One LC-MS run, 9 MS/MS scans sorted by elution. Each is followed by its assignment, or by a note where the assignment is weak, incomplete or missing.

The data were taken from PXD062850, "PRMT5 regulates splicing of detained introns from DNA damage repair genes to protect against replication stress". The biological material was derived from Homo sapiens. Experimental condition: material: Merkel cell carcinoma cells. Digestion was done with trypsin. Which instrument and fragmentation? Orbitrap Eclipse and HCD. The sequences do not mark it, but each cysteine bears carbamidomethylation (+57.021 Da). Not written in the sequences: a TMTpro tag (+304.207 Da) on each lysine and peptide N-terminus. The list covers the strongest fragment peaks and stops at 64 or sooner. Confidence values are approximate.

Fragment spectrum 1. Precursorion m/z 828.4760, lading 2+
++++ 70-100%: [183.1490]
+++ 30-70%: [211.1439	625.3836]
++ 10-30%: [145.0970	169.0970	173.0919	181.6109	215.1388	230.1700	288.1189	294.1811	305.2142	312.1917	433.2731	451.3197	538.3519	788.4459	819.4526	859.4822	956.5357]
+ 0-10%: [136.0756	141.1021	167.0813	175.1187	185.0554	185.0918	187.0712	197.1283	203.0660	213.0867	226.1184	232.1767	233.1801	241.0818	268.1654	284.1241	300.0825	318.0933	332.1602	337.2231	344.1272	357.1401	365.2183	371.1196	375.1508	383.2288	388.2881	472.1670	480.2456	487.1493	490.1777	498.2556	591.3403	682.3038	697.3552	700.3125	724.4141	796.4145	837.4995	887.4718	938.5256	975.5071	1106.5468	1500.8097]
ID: QASLDLGTDK [65%]
Ion assignments: 451.3197: y1 | 305.2142: tag ion | 433.2731: b1 | 819.4526: b5 | 724.4141: y4 | 837.4995: y5 | 591.3403: b3

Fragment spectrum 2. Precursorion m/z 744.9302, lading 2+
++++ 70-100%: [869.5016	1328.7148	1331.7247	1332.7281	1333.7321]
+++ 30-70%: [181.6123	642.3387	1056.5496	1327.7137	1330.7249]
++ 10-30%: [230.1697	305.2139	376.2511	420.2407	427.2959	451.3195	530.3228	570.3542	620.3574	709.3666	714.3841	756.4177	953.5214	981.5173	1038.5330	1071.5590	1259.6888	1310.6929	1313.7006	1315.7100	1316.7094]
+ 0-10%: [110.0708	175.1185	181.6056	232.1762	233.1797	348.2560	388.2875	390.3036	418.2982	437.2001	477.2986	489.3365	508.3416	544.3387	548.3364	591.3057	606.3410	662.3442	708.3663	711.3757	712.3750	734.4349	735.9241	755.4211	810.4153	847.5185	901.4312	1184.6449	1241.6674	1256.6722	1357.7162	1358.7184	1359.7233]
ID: LSDIPEGK and a sodium ion in place of a proton (+21.982 Da), position not fixed by the fragments [90%]
Ion assignments: 869.5016: y5 | 642.3387: y3-NH3 | 451.3195: y1 | 305.2139: tag ion | 756.4177: y4 | 981.5173: b6 | 620.3574: b3 | 953.5214: a6 | 1038.5330: b7 | 1071.5590: y7 | 418.2982: b1 | 735.9241: parent-H2O++ | 508.3416: y2 | 390.3036: a1

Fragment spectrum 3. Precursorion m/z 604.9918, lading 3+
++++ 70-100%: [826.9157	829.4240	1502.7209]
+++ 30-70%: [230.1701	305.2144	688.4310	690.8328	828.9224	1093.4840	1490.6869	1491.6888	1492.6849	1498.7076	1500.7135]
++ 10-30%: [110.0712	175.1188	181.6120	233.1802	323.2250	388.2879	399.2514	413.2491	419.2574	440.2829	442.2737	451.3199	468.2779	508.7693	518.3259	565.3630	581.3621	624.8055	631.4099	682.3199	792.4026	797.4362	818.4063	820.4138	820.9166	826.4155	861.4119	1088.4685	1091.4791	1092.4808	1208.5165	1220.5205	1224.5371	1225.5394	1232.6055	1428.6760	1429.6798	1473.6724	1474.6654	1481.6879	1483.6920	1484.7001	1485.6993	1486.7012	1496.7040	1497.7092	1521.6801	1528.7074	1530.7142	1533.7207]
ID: YLSEVASGDNK plus a sodium ion in place of a proton (+21.982 Da), site not determined [40%]
Ion assignments: 305.2144: tag ion | 468.2779: b1 | 451.3199: y1 | 565.3630: y2 | 508.7693: y7++ | 440.2829: a1 | 1232.6055: y9 | 797.4362: b4 | 581.3621: b2

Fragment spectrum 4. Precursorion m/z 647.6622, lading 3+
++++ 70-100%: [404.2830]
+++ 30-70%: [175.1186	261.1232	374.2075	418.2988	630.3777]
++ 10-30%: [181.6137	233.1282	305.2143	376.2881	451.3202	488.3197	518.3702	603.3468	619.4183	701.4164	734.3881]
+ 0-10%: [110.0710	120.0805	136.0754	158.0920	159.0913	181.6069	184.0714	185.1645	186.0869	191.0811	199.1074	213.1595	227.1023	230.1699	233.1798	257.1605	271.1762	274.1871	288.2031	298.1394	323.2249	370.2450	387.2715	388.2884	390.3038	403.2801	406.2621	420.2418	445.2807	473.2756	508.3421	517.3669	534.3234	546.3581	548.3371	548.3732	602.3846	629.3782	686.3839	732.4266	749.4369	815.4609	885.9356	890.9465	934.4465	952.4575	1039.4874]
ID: VPEANSSW(+31.99)MDTVIR [90%]
Mods: dioxidation on W8 | Calculated mass: 1939.9634 Da
Ion assignments: 404.2830: b1 | 175.1186: y1 | 630.3777: b3 | 305.2143: tag ion | 376.2881: a1 | 488.3197: y4 | 734.3881: y6 | 603.3468: y5 | 701.4164: b4 | 227.1023: int PE | 159.0913: immonium W | 271.1762: y2-NH3 | 370.2450: y3-NH3 | 952.4575: y7 | 158.0920: y1-NH3 | 387.2715: y3 | 288.2031: y2 | 185.1645: int VI-CO | 298.1394: int PEA | 199.1074: int PE-CO | 815.4609: b5 | 213.1595: int VI | 1039.4874: y8 | 186.0869: int AN | 602.3846: a3 | 934.4465: y7-H2O

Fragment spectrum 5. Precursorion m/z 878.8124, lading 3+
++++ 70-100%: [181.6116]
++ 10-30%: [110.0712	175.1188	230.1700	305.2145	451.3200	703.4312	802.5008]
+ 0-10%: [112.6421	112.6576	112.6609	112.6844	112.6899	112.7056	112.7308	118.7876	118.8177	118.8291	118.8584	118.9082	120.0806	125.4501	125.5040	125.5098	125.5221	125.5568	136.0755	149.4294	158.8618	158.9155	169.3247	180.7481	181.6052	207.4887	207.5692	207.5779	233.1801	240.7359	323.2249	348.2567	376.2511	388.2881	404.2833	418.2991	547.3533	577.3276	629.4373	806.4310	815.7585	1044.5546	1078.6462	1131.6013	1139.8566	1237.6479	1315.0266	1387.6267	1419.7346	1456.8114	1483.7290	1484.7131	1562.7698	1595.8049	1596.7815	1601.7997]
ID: VLGEVYLHTWITENTSIPTR with an M+1 precursor [65%]
Ion assignments: 802.5008: b5 | 175.1188: y1 | 703.4312: b4 | 110.0712: immonium H | 305.2145: tag ion | 404.2833: b1 | 136.0755: immonium Y | 1131.6013: y10 | 1078.6462: b7

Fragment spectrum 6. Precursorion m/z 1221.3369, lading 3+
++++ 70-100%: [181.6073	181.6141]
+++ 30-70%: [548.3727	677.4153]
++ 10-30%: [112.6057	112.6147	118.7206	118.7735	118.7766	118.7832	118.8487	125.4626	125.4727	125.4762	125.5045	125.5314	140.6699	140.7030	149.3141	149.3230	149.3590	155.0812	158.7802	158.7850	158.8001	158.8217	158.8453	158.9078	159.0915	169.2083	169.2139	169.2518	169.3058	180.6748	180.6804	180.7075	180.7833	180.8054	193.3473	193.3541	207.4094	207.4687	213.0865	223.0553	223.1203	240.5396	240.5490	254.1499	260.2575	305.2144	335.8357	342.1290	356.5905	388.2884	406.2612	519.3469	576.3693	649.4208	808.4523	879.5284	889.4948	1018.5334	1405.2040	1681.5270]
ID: TLGTPDEVVWPGVTSMPDYKPSFPK with an M+1 precursor [90%]
Mods: only the fixed ones | Calculated mass: 3659.9731 Da
Ion assignments: 677.4153: b4 | 548.3727: y2 | 305.2144: tag ion | 879.5284: y5 | 1018.5334: b7 | 576.3693: b3 | 889.4948: b6 | 159.0915: immonium W | 406.2612: b1 | 519.3469: b2 | 649.4208: a4

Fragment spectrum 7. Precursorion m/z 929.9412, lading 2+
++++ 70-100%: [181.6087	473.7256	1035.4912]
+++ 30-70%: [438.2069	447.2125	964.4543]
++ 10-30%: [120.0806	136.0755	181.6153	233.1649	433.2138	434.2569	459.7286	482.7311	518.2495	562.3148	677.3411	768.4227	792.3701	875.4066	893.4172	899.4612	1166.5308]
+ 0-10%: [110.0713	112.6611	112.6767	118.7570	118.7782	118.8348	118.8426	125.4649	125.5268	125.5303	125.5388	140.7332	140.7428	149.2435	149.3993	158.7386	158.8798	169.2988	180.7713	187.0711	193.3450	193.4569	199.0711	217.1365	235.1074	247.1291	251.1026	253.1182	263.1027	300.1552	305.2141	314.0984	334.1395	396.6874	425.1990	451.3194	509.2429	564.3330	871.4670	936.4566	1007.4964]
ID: EQDDTAAMLADFID [99%]
Mods: only the fixed ones | Calculated mass: 1857.8627 Da
Ion assignments: 1035.4912: b7 | 964.4543: b6 | 120.0806: immonium F | 792.3701: b4 | 1166.5308: b8 | 875.4066: b5-H2O | 893.4172: b5 | 677.3411: b3 | 434.2569: b1 | 562.3148: b2 | 300.1552: int LAD | 936.4566: a6 | 1007.4964: a7 | 305.2141: tag ion | 334.1395: int ADF | 247.1291: y2

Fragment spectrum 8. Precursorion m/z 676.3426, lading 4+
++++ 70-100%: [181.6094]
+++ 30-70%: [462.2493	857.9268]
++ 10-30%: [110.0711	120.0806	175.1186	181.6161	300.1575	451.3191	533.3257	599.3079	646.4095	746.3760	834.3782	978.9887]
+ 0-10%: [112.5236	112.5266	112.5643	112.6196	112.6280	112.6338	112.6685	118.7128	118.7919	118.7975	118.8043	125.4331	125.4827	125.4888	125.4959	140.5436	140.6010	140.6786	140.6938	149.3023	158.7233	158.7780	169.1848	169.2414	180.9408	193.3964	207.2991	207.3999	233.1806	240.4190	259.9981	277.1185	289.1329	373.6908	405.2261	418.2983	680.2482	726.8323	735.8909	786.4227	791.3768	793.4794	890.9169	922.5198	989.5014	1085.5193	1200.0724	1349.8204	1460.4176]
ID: LDLFEISQPTEDLEFHGVMR plus a sodium ion in place of a proton (+21.982 Da), site not determined [90%]
Ion assignments: 462.2493: y4 | 300.1575: y5++ | 120.0806: immonium F | 646.4095: b3 | 110.0711: immonium H | 599.3079: y5 | 175.1186: y1 | 834.3782: y14++ | 533.3257: b2 | 746.3760: y6 | 726.8323: y12++ | 922.5198: b5 | 1085.5193: y18++ | 890.9169: y15++ | 405.2261: y3 | 793.4794: b4 | 418.2983: b1 | 289.1329: y2-NH3 | 373.6908: y6++ | 277.1185: int FE

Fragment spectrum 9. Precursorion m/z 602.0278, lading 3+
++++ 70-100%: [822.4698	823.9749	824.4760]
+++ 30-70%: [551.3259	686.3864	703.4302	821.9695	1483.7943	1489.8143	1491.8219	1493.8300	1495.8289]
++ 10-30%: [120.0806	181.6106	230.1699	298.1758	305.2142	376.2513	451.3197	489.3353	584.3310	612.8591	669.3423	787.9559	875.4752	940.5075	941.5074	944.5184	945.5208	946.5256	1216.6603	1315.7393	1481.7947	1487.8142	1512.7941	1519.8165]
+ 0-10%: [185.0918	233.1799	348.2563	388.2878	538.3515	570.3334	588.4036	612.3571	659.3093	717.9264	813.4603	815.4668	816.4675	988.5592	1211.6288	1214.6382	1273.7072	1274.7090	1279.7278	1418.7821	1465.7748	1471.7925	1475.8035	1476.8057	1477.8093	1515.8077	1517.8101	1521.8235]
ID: ALVDILSEVSK, carrying a sodium ion in place of a proton (+21.982 Da) at an undetermined site [90%]
Ion assignments: 551.3259: y7++ | 703.4302: b4 | 376.2513: b1 | 305.2142: tag ion | 1216.6603: y8 | 451.3197: y1 | 489.3353: b2 | 1315.7393: y9 | 875.4752: y5 | 988.5592: y6 | 538.3515: y2 | 348.2563: a1 | 588.4036: b3